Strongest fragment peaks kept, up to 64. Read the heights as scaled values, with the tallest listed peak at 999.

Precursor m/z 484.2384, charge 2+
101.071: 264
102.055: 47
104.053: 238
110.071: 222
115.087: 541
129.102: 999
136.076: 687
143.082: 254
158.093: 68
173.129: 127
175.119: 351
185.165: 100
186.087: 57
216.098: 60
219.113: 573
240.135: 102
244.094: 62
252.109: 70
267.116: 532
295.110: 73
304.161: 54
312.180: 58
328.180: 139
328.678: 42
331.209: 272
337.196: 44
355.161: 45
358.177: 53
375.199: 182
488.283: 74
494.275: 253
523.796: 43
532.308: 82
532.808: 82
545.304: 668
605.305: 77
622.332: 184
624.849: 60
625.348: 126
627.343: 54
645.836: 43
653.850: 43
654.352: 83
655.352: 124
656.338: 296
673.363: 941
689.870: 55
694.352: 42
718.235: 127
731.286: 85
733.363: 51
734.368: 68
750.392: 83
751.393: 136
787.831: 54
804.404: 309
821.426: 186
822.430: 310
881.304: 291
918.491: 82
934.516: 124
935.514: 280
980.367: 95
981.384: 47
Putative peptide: YMQGIAER (0.99)
Modified residues: none | Formula: C41H66N12O13S | Mass error: +3.0 ppm | Intensity explained: 43% | Protein's organism: Akkermansia muciniphila | Measured neutral mass: 966.462 Da | Order not fixed by the main ion series: none
Explained peaks: y6 = 673.363, imm. Y = 136.076, y5 = 545.304, a2 = 267.116, y1 = 175.119, y7 = 804.404, y6-NH3 = 656.338, imm. Q = 101.071, imm. M = 104.053, y3 = 375.199, y6-H2O++ = 328.180, y6-H2O = 655.352, y4 = 488.283, b2 = 295.110, y1-NH3 = 158.093, int QG = 186.087, y2 = 304.161, imm. E = 102.055
Likely also present: AANEKLAQQYGVR, charge 3, m/z 483.26; its peaks: b2 = 143.082, y3 = 331.209, y4 = 494.275, y5 = 622.332, b6 = 627.343, y6 = 750.392, y7 = 821.426, y8 = 934.516

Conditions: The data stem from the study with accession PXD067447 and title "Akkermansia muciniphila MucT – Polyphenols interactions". This sample is of Akkermansia muciniphila ATCC BAA-835 origin. Experimental condition: strain: MucT (ATCC BAA-835); material: cells; medium: basal medium; treatment: vehicle control; time: 21 h. Proteins were cut into peptides with trypsin. Run on Orbitrap Exploris 480, fragmented with HCD.